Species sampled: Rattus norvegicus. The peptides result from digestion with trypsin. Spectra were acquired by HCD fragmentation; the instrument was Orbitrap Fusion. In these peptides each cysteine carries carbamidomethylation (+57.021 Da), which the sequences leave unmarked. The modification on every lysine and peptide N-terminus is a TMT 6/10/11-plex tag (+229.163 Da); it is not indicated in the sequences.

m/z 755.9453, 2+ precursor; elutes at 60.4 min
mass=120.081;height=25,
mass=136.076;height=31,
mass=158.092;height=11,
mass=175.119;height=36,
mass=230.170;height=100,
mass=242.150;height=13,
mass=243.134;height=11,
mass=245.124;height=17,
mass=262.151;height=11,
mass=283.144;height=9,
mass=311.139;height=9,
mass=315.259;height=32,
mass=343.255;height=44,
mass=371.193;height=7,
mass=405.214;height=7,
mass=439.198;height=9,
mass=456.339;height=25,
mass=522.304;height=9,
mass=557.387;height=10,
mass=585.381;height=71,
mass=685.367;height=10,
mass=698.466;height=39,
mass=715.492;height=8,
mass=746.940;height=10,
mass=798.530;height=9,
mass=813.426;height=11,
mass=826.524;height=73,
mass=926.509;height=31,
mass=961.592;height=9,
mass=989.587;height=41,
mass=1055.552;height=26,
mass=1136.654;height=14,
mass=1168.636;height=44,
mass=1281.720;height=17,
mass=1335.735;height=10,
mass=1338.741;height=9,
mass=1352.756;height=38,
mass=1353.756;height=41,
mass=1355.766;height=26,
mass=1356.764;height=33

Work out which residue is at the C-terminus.
Arginine [R].

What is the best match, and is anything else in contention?
LLELQYFISR 99%

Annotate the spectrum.
175.119 -> y1+, 262.151 -> y2+, 522.304 -> y4+, 685.367 -> y5+, 813.426 -> y6+, 926.509 -> y7+, 1055.552 -> y8+, 1168.636 -> y9+, 343.255 -> b1+, 456.339 -> b2+, 585.381 -> b3+, 698.466 -> b4+, 826.524 -> b5+, 989.587 -> b6+, 1136.654 -> b7+, 158.092 -> y1-NH3+, 245.124 -> y2-NH3+, 315.259 -> a1+, 557.387 -> a3+, 798.530 -> a5+, 961.592 -> a6+, 746.940 -> precursor-H2O++, 242.150 -> int LQ, 243.134 -> int LE, 283.144 -> int YF-CO, 311.139 -> int YF, 371.193 -> int ELQ, 405.214 -> int LQY, 439.198 -> int QYF, 120.081 -> immonium F, 136.076 -> immonium Y, 230.170 -> cleaved tag

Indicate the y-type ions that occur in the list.
y1, y2, y4, y5, y6, y7, y8 and y9.

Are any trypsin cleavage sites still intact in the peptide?
Zero.

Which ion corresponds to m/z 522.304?
The ion observed at m/z 522.304 is y4+. It represents the last 4 residues (FISR), charge 1+.

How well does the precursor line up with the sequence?
The theoretical value, m/z 755.9452, yields a relative error of +0.2 ppm.